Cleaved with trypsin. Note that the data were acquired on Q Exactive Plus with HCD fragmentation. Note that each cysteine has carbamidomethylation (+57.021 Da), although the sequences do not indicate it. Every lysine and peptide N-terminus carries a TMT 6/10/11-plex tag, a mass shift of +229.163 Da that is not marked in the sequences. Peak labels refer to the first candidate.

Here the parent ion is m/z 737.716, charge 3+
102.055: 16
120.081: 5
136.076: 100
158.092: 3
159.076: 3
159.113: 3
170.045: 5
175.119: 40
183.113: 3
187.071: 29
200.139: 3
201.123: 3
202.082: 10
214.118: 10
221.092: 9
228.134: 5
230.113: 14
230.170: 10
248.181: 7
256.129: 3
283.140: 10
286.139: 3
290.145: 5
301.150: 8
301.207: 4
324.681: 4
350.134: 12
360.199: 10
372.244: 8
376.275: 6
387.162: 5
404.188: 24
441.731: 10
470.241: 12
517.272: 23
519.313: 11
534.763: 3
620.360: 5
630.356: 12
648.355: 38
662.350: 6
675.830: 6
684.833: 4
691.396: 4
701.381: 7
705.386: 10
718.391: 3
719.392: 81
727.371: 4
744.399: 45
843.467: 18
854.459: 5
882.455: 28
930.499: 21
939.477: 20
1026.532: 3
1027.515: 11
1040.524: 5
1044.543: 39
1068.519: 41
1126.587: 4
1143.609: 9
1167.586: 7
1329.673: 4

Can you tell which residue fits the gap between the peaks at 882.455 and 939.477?
Delta = 57.022; match: glycine (G) (residue mass 57.021).

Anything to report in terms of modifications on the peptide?
No modifications to list.

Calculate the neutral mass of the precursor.
Result 2210.126 Da; calc: (m/z − 1.00728) × 3.

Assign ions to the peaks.
y1 (175.12), y2 (290.15), y3 (404.19), y4 (517.27), y5 (630.36), y6 (744.40), y7 (843.47), y8 (930.50), y9 (1044.54), y10 (1143.61), y12 (1329.67), b1 (301.21), b2 (372.24), b3 (519.31), b4 (648.36), b5 (719.39), b6 (882.46), b7 (939.48), b8 (1068.52), b9 (1167.59), y1-NH3 (158.09), y3-NH3 (387.16), y6-NH3 (727.37), y9-H2O (1026.53), y9-NH3 (1027.52), y10-NH3 (1126.59), b5-H2O (701.38), a4 (620.36), a5 (691.40), a6 (854.46), a8 (1040.52), GE-CO internal (159.08), GE internal (187.07), NL-CO internal (200.14), NS internal (202.08), VN internal (214.12), YG internal (221.09), NL internal (228.13), VNS-H2O internal (283.14), GEV internal (286.14), VNS internal (301.15), YGE internal (350.13), imm E (102.06), imm F (120.08), imm Y (136.08), cleaved tag (230.17)

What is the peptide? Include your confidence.
AAFEAYGEVNSVNLINDR (99%)

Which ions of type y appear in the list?
y1, y2, y3, y4, y5, y6, y7, y8, y9, y10 and y12.

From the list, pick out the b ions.
b1, b2, b3, b4, b5, b6, b7, b8 and b9.